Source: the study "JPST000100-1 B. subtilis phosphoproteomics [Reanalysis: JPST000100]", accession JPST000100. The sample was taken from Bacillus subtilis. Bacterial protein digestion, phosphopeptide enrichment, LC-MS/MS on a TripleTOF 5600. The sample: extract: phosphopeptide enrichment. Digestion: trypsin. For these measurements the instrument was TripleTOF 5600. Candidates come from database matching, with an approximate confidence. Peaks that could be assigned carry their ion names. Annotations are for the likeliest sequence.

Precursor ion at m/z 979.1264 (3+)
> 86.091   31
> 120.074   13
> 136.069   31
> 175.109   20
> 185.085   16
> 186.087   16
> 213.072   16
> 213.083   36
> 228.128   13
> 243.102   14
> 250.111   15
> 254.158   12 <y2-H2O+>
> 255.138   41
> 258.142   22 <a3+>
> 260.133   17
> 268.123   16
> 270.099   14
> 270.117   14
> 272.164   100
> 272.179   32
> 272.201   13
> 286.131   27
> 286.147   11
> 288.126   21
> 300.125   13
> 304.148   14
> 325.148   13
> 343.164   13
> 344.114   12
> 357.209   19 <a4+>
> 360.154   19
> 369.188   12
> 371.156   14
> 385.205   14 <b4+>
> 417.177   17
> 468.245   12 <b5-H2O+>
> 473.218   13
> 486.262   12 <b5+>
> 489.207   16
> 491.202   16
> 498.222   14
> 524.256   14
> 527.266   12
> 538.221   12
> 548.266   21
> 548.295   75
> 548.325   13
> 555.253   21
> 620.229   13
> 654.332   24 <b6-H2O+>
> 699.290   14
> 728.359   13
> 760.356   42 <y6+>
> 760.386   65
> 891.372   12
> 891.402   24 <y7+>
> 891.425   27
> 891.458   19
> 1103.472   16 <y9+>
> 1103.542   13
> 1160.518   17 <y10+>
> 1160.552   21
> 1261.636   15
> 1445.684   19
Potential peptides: {"N[+0.9840]GIVTWEGQNLNYPSTGPDMPDFEPR": "60%"}